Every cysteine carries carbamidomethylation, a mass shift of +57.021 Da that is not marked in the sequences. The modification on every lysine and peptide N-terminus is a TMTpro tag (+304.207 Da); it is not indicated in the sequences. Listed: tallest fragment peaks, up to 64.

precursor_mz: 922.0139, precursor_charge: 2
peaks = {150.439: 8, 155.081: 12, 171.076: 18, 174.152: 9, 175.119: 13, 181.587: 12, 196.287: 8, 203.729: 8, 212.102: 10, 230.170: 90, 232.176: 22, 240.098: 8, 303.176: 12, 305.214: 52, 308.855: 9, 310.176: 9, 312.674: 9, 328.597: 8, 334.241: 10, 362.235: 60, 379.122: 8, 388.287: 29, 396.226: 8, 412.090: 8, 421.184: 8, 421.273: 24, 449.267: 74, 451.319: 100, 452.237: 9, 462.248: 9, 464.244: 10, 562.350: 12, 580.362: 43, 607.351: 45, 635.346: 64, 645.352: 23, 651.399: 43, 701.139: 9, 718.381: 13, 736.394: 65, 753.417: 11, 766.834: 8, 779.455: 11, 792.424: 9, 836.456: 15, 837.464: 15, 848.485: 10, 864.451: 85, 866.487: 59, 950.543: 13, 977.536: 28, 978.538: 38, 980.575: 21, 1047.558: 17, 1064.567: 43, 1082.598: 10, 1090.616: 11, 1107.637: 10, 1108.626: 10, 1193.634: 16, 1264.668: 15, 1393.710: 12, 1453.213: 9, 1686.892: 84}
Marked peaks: {"y1": 451.319, "y2": 580.362, "y3": 651.399, "y4": 779.455, "y5": 866.487, "y7": 1107.637, "b1": 362.235, "b2": 449.267, "b3": 635.346, "b4": 736.394, "b5": 864.451, "b6": 977.536, "b7": 1064.567, "y2-H2O": 562.350, "y5-H2O": 848.485, "b4-H2O": 718.381, "a1": 334.241, "a2": 421.273, "a3": 607.351, "a5": 836.456, "intact tag": 305.214, "a5+i": 837.464}
Sequences that fit:
1) GSWTQLSQAEK | secure
Mass error: -0.0 ppm | Explained intensity: 57% | Bonds covered: 10 of 10 | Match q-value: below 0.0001 | Source protein: Cytochrome c oxidase subunit 4 isoform 2, mitochondrial (Cox4i2, Q91W29) | Residues: 71-81 | Observed mass: 1842.013 Da | Residues the ladder does not order: none

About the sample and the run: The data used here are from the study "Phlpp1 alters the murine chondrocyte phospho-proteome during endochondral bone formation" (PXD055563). The specimen is from Mus musculus. Protease: trypsin. MS used: Orbitrap Fusion Lumos.